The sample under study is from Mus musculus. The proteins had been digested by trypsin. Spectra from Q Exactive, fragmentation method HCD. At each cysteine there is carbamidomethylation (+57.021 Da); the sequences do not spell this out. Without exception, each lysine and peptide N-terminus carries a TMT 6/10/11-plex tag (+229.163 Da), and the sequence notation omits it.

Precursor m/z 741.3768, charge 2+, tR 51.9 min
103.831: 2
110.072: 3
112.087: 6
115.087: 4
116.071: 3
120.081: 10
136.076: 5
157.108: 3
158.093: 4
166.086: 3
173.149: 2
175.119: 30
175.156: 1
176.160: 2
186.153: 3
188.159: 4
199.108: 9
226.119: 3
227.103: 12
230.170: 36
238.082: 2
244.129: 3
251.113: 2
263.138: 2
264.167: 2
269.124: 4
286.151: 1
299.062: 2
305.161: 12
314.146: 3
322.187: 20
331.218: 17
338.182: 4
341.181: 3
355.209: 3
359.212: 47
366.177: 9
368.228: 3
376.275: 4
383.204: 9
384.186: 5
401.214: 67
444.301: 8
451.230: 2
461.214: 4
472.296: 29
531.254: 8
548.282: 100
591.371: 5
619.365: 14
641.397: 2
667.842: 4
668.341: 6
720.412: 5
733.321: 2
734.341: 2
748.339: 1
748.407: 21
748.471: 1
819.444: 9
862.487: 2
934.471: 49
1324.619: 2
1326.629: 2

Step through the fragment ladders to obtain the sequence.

The precursor appears at m/z 741.3768 with charge 2+; its neutral mass is 1480.739 Da.

Take water plus a proton (19.018) as the start and read the y series from the C-terminus:
y1 166.086: +147.068 = F
y2 322.187: +156.101 = R
y3 451.230: +129.043 = E
y4 548.282: +97.052 = P
y6 734.341: +186.059 = a gap that fits A + D, or E + G (order open)
Subtracting the last y ion from MH+: 747.41 = a gap (residues unknown)

The b series is read from the N-terminus and starts from a proton (1.007):
b1 359.212: +358.205 = E with the terminal +229.16
b2 472.296: +113.084 = L/I
b3 619.365: +147.069 = F
b4 748.407: +129.042 = E
b5 819.444: +71.037 = A
b6 934.471: +115.027 = D

Assigned peptide ELFEADPERF, theoretical mass 1480.740 Da. These steps cannot tell L from I.

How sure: 0.99
Assigned peaks: 548.28 = y4, 934.47 = b6, 359.21 = b1, 230.17 = whole tag, 472.30 = b2, 748.41 = b4, 322.19 = y2, 331.22 = a1, 619.37 = b3, 227.10 = int(PE), 305.16 = y2-NH3, 120.08 = immonium F, 199.11 = int(PE-CO), 819.44 = b5, 383.20 = int(PER), 444.30 = a2, 531.25 = y4-NH3, 112.09 = immonium R-NH3, 720.41 = a4, 591.37 = a3, 166.09 = y1, 451.23 = y3, 734.34 = y6, 286.15 = int(ER)